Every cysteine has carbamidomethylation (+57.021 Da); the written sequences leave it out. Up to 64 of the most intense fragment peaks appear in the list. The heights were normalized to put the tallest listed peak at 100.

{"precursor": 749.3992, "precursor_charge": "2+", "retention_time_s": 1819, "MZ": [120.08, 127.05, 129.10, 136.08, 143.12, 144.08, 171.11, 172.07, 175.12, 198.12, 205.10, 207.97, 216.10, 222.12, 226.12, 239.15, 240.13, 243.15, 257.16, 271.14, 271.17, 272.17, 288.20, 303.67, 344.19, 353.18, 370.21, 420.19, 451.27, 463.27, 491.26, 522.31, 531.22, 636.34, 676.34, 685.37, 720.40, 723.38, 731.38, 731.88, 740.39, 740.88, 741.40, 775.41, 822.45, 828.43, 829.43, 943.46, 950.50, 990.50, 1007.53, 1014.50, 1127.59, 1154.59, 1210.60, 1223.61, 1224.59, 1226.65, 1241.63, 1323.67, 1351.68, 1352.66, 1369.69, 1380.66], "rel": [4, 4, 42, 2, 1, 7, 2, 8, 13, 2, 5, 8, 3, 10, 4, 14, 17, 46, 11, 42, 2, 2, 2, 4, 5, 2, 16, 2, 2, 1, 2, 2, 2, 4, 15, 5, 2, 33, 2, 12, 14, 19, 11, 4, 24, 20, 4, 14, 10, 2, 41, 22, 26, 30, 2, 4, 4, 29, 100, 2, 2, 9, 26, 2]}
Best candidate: KQSFGQVSNAYIR (99%)
Mods: none
Calculated mass: 1496.7736 Da
Bond coverage: 12 of 12
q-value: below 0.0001
Fragment annotation: 120.08 is imm. F, 136.08 is imm. Y, 175.12 is y1, 205.10 is int FG, 239.15 is b2-H2O, 240.13 is b2-NH3, 257.16 is b2, 271.17 is y2-NH3, 288.20 is y2, 344.19 is b3, 353.18 is y6-H2O(2+), 420.19 is int QSFG, 451.27 is y3, 491.26 is b4, 522.31 is y4, 636.34 is y5, 676.34 is b6, 723.38 is y6, 740.39 is prec-H2O(2+), 740.88 is prec-NH3(2+), 775.41 is b7, 822.45 is y7, 950.50 is y8, 990.50 is y9-NH3, 1007.53 is y9, 1154.59 is y10, 1210.60 is b11, 1223.61 is y11-H2O, 1224.59 is y11-NH3, 1241.63 is y11, 1323.67 is b12, 1351.68 is y12-H2O, 1352.66 is y12-NH3, 1369.69 is y12

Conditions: Material from Burkholderia sp. H5.7(2011) was analysed. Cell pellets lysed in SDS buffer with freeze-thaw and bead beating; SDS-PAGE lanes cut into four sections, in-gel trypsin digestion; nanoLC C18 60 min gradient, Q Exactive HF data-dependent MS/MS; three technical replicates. Recorded for this sample: strain: SRS-46; genome: SAMN08567954; material: cells; treatment: uranyl nitrate; dose: 1000 µM uranium; time: 1 day; medium: 4 M medium with 0.04% yeast extract. The proteins underwent trypsin digestion.